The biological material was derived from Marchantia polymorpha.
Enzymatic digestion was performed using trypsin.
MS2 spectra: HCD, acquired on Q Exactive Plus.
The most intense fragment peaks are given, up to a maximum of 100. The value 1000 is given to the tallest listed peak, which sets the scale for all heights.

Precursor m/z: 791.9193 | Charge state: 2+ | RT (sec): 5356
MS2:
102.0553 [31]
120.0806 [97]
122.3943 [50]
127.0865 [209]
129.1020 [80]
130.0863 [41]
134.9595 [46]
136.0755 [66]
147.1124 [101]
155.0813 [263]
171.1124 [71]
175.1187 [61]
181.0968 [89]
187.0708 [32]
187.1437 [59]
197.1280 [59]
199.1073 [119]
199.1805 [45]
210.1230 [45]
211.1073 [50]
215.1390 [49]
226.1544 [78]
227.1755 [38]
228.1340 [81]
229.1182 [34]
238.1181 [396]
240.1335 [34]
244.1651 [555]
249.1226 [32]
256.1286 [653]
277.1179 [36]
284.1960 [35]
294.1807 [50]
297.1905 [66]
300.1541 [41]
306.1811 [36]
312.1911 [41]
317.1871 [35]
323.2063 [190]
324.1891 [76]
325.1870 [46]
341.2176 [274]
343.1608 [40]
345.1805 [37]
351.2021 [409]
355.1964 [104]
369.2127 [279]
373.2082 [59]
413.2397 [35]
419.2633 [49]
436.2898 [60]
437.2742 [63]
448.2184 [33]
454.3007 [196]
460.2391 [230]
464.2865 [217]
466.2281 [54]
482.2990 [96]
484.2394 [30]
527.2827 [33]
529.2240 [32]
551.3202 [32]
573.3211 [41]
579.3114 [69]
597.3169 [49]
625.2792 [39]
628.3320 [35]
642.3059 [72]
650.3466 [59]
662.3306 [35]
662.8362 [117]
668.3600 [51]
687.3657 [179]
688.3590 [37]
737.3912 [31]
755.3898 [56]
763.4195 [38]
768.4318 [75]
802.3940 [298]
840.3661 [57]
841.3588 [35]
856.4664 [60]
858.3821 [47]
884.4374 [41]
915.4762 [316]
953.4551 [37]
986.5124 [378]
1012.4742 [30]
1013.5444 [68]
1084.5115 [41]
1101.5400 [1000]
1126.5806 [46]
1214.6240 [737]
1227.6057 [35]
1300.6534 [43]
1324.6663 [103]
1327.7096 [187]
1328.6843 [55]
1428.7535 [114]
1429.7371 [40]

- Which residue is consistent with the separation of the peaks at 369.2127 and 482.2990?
  gap=113.0863; residue=leucine or isoleucine (L/I); residue mass=113.0841

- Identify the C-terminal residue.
  Lysine, K.

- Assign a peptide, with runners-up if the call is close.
  GPTLLDALDNISEPK
How sure: firm

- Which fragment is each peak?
  imm(E) (102.06), a(2) (127.09), y(1)-H2O (129.10), y(1)-NH3 (130.09), y(1) (147.11), b(2) (155.08), int. PT-CO (171.11), int. PT-H2O (181.10), int. DA (187.07), int. TL-CO (187.14), int. TL-H2O (197.13), int. PT (199.11), int. LL-CO (199.18), int. TL (215.14), y(2)-H2O (226.15), int. LL (227.18), a(3) (228.13), int. LD (229.12), b(3)-H2O (238.12), y(2) (244.17), b(3) (256.13), int. PTL-H2O (294.18), int. LDA (300.15), int. PTL (312.19), a(4) (341.22), int. LDN (343.16), b(4)-H2O (351.20), y(3)-H2O (355.20), b(4) (369.21), y(3) (373.21), int. LLDA (413.24), a(5) (454.30), y(4) (460.24), b(5)-H2O (464.29), b(5) (482.30), y(5) (573.32), b(6)-H2O (579.31), b(6) (597.32), b(7)-H2O (650.35), b(7) (668.36), y(6) (687.37), y(7) (802.39), y(8) (915.48), y(9) (986.51), y(10)-NH3 (1084.51), y(10) (1101.54), y(11) (1214.62), y(12) (1327.71), y(13) (1428.75)